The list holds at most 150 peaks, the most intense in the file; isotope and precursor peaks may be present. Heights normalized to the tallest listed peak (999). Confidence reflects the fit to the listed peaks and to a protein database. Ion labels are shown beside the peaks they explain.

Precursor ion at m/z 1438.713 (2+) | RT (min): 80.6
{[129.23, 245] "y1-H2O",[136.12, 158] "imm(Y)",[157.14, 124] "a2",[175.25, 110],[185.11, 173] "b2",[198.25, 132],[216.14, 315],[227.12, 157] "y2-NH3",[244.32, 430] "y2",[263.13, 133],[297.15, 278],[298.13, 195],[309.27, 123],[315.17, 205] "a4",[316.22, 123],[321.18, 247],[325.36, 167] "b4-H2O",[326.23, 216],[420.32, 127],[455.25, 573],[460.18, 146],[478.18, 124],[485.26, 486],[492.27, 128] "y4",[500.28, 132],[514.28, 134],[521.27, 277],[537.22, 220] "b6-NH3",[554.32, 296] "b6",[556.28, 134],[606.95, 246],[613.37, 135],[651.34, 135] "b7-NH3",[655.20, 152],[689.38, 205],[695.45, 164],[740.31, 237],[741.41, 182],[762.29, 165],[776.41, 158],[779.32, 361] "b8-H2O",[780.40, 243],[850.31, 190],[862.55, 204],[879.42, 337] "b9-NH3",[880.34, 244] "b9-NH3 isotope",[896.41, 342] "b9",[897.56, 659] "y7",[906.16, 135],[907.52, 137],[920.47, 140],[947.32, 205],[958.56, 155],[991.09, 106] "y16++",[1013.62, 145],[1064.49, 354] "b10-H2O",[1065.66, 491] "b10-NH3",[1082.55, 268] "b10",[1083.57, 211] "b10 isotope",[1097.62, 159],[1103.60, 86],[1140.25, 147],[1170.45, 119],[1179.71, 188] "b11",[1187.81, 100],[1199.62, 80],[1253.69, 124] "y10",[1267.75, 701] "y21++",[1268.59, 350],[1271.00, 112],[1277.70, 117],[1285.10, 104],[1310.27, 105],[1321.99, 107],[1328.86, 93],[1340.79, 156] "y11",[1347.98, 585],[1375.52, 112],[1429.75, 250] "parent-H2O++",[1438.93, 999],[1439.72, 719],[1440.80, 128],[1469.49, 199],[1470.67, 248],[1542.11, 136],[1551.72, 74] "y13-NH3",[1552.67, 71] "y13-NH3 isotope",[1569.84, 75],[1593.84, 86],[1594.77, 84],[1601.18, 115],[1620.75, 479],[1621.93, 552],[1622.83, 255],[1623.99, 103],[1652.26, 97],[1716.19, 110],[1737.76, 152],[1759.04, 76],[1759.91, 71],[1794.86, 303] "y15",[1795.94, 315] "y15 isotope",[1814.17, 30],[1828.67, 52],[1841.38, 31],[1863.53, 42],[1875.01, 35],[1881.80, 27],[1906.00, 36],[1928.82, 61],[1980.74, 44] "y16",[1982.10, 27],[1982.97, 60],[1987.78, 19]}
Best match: ALGTPNNEVWPEVESLQDYKNTFPK
Match confidence: almost certain, 99%
Molecular formula: C130H194N32O42; Monoisotopic mass: 2875.4028 Da; Matched intensity: 35%; Cleavages seen: 11 of 24; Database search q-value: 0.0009; Precursor neutral mass: 2875.411 Da

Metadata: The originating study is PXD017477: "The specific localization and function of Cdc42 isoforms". Sampled organism(s): Homo sapiens. Sample details: strain: HEK; material: cell lysate; extract: GFP-Trap immunoprecipitation, on-bead trypsin/LysC digest; time: 2 days after transfection. Digested with trypsin. Instrument: Orbitrap Fusion, HCD. Expect fragment mass errors of up to 0.5 m/z.